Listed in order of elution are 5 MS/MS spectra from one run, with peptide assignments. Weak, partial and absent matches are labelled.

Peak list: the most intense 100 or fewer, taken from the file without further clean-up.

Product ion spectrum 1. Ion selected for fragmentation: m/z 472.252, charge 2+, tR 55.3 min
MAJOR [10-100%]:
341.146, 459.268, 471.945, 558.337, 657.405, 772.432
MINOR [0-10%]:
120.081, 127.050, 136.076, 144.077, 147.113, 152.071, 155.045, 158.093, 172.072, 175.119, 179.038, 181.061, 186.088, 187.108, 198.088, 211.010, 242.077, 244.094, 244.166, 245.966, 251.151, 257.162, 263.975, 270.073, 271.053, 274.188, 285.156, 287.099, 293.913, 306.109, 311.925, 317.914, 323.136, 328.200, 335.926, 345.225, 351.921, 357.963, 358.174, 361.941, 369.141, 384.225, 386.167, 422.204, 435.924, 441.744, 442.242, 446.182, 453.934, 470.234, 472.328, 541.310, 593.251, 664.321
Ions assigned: y1+ +R (175.119) | y2+ +V (274.188) | y3+ +A (345.225) | y4+ +N (459.268) | y5+ +V (558.337) | y6+ +V (657.405) | y7+ +D (772.432) | b1+ +(carb)-Q (172.072) | b2+ +D (287.099) | b3+ +V (386.167) | y1-NH3+ (158.093) | y2-NH3+ (257.162) | y3-NH3+ (328.200) | y4-NH3+ (442.242) | y5-NH3+ (541.310) | b2-NH3+ (270.073) | b3-NH3+ (369.141) | a1+ (144.077) | a3+ (358.174) | int(NA) (186.088) | int(VNA) (285.156) | int(VVNA) (384.225)
Ranking:
* (carb)-QDVVNAVR, probability 85%
Modifications: carbamylation on the N-terminus; Theoretical neutral mass: 942.4883 Da; Residues the ladder does not order: none

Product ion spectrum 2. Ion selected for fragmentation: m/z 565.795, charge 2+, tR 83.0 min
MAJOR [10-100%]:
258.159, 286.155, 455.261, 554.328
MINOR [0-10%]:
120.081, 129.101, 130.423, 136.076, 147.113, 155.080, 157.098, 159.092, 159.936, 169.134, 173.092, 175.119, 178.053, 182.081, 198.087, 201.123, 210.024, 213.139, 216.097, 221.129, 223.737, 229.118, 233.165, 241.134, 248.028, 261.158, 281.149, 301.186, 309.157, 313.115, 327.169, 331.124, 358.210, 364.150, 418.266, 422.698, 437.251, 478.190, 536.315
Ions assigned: y1+ +K (147.113) | y3+ +PG (301.186) | y4+ +G (358.210) | y5+ +P (455.261) | y6+ +V (554.328) | b2+ +(carb)-AT (216.097) | b3+ +D (331.124) | b4+ +F (478.190) | y1-H2O+ (129.101) | b2-H2O+ (198.087) | b3-H2O+ (313.115) | int(PG) (155.080) | int(PGPG) (309.157) | int(TDF) (364.150) | Imm-F (120.081)
Ranking:
* (carb)-ATDFVVPGPGK, probability 90%
Modifications: carbamylation on the N-terminus; Theoretical neutral mass: 1129.5768 Da; Residues the ladder does not order: A1-T2, P9-G10

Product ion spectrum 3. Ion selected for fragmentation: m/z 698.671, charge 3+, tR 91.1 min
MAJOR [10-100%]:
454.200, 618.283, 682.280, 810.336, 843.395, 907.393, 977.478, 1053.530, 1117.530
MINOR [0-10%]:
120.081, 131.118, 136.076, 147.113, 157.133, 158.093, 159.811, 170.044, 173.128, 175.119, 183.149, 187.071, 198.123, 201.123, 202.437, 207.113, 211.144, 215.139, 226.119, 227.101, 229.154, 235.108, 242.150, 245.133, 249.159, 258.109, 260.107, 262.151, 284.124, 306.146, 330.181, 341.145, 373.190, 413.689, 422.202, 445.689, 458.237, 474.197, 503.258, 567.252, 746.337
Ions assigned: y1+ +R (175.119) | y5+ (567.252) | y6+ +N(deam) (682.280) | y7+ +Q (810.336) | y8+ +P (907.393) | y8++ (454.200) | y10+ +PL (1117.530) | b2+ +IQ (242.150) | b3+ +M (373.190) | b9+ (977.478) | y1-NH3+ (158.093) | y5-CH4SO+ (503.258) | y6-CH4SO+ (618.283) | y7-CH4SO+ (746.337) | y8-CH4SO+ (843.395) | y8-CH4SO++ (422.202) | y8-NH3++ (445.689) | y10-CH4SO+ (1053.530) | int(LS-CO) (173.128) | int(PL-CO) (183.149) | int(GE) (187.071) | int(PQ-CO) (198.123) | int(LS) (201.123) | int(SF-CO) (207.113) | int(PL) (211.144) | int(PQ) (226.119) | int(EP) (227.101) | int(SF) (235.108) | int(ML) (245.133) | int(AGE) (258.109) | int(QM) (260.107) | int(GEP) (284.124) | int(SFA) (306.146) | int(PQN(deam)) (341.145) | Imm-F (120.081)
Ranking:
* IQMLSFAGEPLPQN(deam)SSM(ox)AR, probability 85%
Modifications: deamidation on N14 and oxidation on M17; Theoretical neutral mass: 2092.9922 Da; Residues the ladder does not order: I1-Q2, L4-E9, P10-L11, S15-A18

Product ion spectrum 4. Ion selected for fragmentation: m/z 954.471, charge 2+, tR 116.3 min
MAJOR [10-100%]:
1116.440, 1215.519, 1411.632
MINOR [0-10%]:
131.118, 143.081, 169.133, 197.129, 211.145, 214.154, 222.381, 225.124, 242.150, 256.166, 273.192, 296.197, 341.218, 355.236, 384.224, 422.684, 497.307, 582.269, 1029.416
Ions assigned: y4+ (582.269) | y8+ (1029.416) | y9+ +S (1116.440) | y10+ +V (1215.519) | y12+ +PV (1411.632) | b1+ +(carb)-V (143.081) | b2+ +L (256.166) | b3+ +Q (384.224) | b4+ +L (497.307) | int(PV-CO) (169.133) | int(PV) (197.129) | int(LP) (211.145) | int(LQ-CO) (214.154) | int(LQ) (242.150) | int(PVV) (296.197) | int(LQL) (355.236)
Ranking:
* (carb)-VLQLPVVSGTC(cam)EC(cam)FQK, probability 35%

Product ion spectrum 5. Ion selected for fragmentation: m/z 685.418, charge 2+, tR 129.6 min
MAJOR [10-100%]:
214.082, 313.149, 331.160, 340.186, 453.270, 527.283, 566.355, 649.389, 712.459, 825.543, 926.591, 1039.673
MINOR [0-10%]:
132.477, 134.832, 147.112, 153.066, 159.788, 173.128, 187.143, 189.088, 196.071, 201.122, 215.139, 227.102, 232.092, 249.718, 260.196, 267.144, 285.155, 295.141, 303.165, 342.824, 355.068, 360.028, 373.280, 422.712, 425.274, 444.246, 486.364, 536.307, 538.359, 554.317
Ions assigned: y1+ +K (147.112) | y2+ +I (260.196) | y3+ +I (373.280) | y4+ +I (486.364) | y6+ +PE (712.459) | y7+ +I (825.543) | y8+ +T (926.591) | y9+ +L (1039.673) | b2+ +(carb)-ST (232.092) | b3+ +V (331.160) | b4+ +L (444.246) | b2-H2O+ (214.082) | b3-H2O+ (313.149) | b5-H2O+ (527.283) | a3+ (303.165) | int(TV-CO) (173.128) | int(LT-CO) (187.143) | int(TV) (201.122) | int(LT) (215.139) | int(PE) (227.102) | int(IPE) (340.186) | int(LTIP) (425.274) | int(IPEI) (453.270) | int(PEIII) (566.355)
Ranking:
* (carb)-STVLTIPEIIIK, probability 85%
Modifications: carbamylation on the N-terminus; Theoretical neutral mass: 1368.8228 Da; Residues the ladder does not order: S1-T2, P7-E8

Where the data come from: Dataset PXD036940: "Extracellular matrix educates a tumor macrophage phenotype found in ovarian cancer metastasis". Origin (species): Homo sapiens. Conditions of this sample: clinical group: ovarian cancer metastasis; extract: ECM enrichment, urea solubilization, trypsin digest. The digest was prepared with trypsin. What were the spectra measured on? Q Exactive.